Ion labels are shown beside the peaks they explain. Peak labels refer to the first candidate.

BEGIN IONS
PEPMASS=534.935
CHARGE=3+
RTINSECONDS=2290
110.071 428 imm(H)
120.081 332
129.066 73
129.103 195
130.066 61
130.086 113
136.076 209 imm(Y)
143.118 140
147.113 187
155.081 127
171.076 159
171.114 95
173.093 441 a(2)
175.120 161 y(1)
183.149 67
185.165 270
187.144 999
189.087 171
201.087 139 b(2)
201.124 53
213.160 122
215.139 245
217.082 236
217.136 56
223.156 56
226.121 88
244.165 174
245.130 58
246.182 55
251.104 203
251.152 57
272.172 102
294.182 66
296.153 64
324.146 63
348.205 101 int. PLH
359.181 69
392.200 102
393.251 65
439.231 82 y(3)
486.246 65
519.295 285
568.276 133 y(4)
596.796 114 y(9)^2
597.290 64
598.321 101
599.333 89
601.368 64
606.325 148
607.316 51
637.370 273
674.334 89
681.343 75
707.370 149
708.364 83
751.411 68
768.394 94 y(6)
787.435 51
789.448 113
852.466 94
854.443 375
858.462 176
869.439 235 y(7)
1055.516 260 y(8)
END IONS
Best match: AEPLHWTSLEYTR
Conf.: 0.99
Molecular formula: C73H107N19O22 | Explained intensity: 25% | Bond coverage: 8 of 12 | Observed mass: 1601.783 Da | Residues the ladder does not order: A1-E2, P3-L4, S8-L9, Y11-T12

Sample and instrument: Proteolysis was carried out with trypsin. Fragmentation mode: HCD.